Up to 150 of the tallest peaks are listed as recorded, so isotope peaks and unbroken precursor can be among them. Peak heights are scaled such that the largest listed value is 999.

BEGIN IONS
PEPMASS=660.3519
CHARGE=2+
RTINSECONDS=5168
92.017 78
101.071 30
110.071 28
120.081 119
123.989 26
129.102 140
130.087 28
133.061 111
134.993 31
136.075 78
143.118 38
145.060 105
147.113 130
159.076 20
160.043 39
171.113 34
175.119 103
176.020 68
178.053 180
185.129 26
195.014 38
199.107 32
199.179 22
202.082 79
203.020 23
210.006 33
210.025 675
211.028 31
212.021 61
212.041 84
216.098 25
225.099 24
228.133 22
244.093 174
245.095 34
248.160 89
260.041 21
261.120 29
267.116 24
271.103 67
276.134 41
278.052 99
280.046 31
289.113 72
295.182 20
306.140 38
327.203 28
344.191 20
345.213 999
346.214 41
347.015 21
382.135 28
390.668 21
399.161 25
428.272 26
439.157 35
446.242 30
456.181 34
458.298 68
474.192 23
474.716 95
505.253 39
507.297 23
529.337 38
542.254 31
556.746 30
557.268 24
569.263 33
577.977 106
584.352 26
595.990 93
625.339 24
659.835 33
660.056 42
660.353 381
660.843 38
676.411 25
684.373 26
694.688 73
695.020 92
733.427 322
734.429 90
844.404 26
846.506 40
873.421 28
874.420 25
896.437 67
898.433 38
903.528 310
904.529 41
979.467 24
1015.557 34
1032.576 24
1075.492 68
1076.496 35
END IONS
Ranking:
#1 SGGSQGIGFAIPTK	secure
Mods: none
Elemental formula: C58H94N16O19
Calculated monoisotopic mass: 1318.6881 Da
Precursor error: +0.9 ppm
Share of listed intensity explained: 51%
Bond coverage: 11 of 13
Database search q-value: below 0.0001
From protein: AlgW protein (algW, Q9HVX1)
Neutral mass: 1318.689 Da
Peak identities: 345.213 y_3, 660.353 parent++, 733.427 y_7, 903.528 y_9, 129.102 y_1-H2O, 147.113 y_1, 120.081 imm(F), 145.060 b_2, 734.429 y_7 isotope, 248.160 y_2, 202.082 b_3, 289.113 b_4, 458.298 y_4, 271.103 b_4-H2O, 346.214 y_3 isotope, 276.134 int(GFA), 904.529 y_9 isotope, 846.506 y_8, 529.337 y_5, 143.118 int(GI-CO), 456.181 b_6-H2O, 171.113 int(GI), 569.263 b_7-H2O, 199.107 int(PT), 101.071 imm(Q), 261.120 a_4, 130.087 y_1-NH3, 327.203 y_3-H2O, 844.404 b_10-H2O, 185.129 int(AI), 399.161 b_5-H2O, 216.098 int(SQ), 474.192 b_6, 507.297 y_10-H2O++, 228.133 int(GIG)

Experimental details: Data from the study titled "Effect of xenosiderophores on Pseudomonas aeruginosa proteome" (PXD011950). The biological source of the sample is Pseudomonas aeruginosa PAO1. The sample: strain: PAO1; material: cell lysate; medium: iron-starvation medium. Digestion: trypsin. Which instrument? Q Exactive.